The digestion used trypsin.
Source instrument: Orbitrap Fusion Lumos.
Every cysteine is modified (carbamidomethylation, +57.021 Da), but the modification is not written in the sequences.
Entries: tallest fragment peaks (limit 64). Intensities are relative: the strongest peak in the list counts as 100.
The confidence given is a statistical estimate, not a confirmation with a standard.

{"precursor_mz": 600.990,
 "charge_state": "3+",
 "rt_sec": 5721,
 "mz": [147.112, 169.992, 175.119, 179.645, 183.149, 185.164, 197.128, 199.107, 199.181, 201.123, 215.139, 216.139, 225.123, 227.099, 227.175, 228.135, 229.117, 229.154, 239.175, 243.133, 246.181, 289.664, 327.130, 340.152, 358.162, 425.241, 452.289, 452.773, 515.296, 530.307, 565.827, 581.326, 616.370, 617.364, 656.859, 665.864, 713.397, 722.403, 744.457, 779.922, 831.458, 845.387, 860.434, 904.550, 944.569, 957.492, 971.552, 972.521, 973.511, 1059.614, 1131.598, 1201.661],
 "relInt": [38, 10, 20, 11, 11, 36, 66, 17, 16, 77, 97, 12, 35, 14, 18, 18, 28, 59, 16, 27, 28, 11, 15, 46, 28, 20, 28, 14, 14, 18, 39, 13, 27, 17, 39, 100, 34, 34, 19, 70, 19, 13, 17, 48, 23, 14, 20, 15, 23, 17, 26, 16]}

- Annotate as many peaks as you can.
  y1 147.11, internal-SL 201.12, a2 215.14, b2-H2O 225.12, internal-QV 228.14, internal-LD 229.12, y2-NH3 229.15, b2 243.13, y2 246.18, b3-H2O 340.15, b3 358.16, y9++ 530.31, y10++ 565.83, y5 616.37, y12-H2O++ 656.86, y12++ 665.86, y13-H2O++ 713.40, y13++ 722.40, y6 744.46, y14++ 779.92, y8 944.57, y9 1059.61, y11 1201.66

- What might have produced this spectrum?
  ELDLEAADSLKELQVK, secure

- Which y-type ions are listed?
  y1, y2, y5, y6, y8, y9, y10, y11, y12, y13 and y14.

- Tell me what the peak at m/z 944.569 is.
  m/z 944.569 is identified as y8, representing the last 8 residues (SLKELQVK), charge 1+.

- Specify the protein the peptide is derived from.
  Protein unc-13 homolog B (UNC13B, O14795), residues 1195 to 1210.

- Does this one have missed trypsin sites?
  1 missed: after K11.